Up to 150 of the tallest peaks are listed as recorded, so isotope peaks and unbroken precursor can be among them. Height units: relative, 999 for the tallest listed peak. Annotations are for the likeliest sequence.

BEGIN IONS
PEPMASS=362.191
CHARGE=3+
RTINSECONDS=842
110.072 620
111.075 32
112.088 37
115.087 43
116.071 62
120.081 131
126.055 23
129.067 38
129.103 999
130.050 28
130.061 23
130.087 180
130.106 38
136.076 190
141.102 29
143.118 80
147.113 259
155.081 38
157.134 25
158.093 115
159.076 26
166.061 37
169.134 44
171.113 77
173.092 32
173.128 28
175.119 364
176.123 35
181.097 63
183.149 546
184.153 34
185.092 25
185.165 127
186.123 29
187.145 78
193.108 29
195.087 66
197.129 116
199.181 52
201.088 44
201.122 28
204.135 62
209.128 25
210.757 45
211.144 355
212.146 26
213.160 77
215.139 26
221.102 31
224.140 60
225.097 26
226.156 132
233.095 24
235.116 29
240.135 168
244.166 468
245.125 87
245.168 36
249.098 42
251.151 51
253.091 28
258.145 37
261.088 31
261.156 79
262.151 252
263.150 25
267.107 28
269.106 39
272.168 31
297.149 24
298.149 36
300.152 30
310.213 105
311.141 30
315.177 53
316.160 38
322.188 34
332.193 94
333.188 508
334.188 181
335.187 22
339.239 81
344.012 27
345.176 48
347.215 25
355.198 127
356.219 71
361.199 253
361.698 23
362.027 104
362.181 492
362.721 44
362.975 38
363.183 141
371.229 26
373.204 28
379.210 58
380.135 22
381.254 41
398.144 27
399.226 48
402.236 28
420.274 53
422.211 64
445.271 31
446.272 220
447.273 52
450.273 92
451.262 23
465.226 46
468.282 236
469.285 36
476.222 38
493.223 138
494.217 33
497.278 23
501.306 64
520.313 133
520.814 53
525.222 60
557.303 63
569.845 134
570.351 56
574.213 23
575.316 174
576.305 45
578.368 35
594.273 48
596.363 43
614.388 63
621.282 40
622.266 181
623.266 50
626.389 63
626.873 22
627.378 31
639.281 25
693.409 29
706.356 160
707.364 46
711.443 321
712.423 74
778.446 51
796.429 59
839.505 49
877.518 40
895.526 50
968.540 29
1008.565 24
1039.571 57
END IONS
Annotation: 175.119 (y1); 262.151 (y2); 333.188 (y3); 446.272 (y4); 575.316 (y5); 706.356 (y6); 422.211 (y7++); 379.210 (b3); 158.093 (y1-NH3); 245.125 (y2-NH3); 315.177 (y3-H2O); 316.160 (y3-NH3); 557.303 (y5-H2O); 224.140 (b2-H2O); 493.223 (b4-NH3); 621.282 (b5-H2O); 622.266 (b5-NH3); 311.141 (b5-H2O++); 110.072 (H immonium); 112.088 (R-NH3 immonium); 111.075 (H immonium isotope); 176.123 (y1 isotope); 334.188 (y3 isotope); 447.273 (y4 isotope); 623.266 (b5-NH3 isotope); 707.364 (y6 isotope)
Likeliest peptide: QLHMELASR
P(correct): 99%
Modified residues: none
Theoretical neutral mass: 1083.5495 Da
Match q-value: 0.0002
Source protein: DNA-directed RNA polymerase, mitochondrial (POLRMT, O00411)
Residues: 403-411
Order not fixed by the main ion series: Q1-L2
Another precursor seems to contribute: VPLVAEKPLKEPK, 4+, precursor 362.73. Ions: 147.113 (y1); 197.129 (b2); 244.166 (y2); 310.213 (b3); 501.306 (y4); 614.388 (y5); 711.443 (y6)

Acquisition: Taxon: Homo sapiens. Sample details: strain: HEK293T; material: cells; treatment: bait: NME4. Digestion of the proteins employed trypsin. Fragmentation: HCD; instrument: Q Exactive HF.